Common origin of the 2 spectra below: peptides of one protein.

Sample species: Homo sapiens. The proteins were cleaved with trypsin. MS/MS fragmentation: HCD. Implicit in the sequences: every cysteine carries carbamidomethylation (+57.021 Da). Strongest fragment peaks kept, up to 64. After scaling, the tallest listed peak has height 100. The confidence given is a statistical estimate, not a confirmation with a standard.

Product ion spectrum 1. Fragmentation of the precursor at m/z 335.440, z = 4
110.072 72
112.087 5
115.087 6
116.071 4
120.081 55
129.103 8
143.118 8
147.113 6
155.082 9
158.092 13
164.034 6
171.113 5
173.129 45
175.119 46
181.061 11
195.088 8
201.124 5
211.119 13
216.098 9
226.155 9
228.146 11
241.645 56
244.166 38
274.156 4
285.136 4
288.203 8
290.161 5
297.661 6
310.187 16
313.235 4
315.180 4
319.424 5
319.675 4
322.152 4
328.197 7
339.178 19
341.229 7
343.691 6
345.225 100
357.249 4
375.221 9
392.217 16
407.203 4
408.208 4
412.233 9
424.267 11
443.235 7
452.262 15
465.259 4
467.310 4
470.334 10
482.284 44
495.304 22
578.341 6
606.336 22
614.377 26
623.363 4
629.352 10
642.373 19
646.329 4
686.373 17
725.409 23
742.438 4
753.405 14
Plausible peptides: {"SQARLPGFHGLR": "firm, 99%"}
Annotated peaks:
y3	345.225
immonium H	110.072
y4²⁺	241.645
immonium F	120.081
y1	175.119
y4	482.284
y6	686.373
y7²⁺	392.217
y1-NH3	158.092
int. RLPG	424.267
int. AR	228.146
y5	629.352
y10³⁺	375.221
int. PG	155.082
b2	216.098
int. GL-CO	143.118
y2	288.203
int. HG	195.088
int. ARL	341.229
y3-NH3	328.197
b4	443.235
y6²⁺	343.691
int. GL	171.113
immonium R-NH3	112.087
y5²⁺	315.180
y4-NH3	465.259
int. FH	285.136

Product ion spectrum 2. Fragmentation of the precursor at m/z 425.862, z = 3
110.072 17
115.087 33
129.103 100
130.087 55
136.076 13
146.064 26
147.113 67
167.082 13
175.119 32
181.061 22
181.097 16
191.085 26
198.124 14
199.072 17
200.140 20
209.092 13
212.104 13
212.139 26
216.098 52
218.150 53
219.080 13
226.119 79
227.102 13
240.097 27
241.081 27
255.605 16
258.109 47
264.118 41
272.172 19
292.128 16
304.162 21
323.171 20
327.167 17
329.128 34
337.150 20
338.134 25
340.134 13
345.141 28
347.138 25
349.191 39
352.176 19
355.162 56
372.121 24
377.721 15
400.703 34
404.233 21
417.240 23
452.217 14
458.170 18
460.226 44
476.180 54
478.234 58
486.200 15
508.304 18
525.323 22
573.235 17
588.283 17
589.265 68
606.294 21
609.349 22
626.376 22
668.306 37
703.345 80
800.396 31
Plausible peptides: {"MSQEPPQEMAK": "firm, 99%"}
Annotated peaks:
y1-H2O	129.103
y6	703.345
int. PQ	226.119
y5-NH3	589.265
y1	147.113
y4	478.234
int. QEP	355.162
y1-NH3	130.087
b4	476.180
y2	218.150
int. SQ	216.098
int. QE	258.109
y4-H2O	460.226
y3	349.191
y7²⁺	400.703
b3-H2O	329.128
y7	800.396
int. SQE	345.141
int. QE-H2O	240.097
a2	191.085
b3	347.138
y5	606.294
int. PPQ	323.171
y2-H2O	200.140
int. QEP-H2O	337.150
y6²⁺	352.176
b4-H2O	458.170
y5-H2O	588.283
b5	573.235
int. PQEM	486.200
int. PQ-CO	198.124
int. QEPP	452.217
int. EP-H2O	209.092
int. EP	227.102
b2	219.080

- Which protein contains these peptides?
  Platelet-derived growth factor receptor beta (PDGFRB, P09619).

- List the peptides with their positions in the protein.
  MSQEPPQEMAK (65-75), SQARLPGFHGLR (988-999).

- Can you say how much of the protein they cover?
  Coverage 2% (23/1106 residues).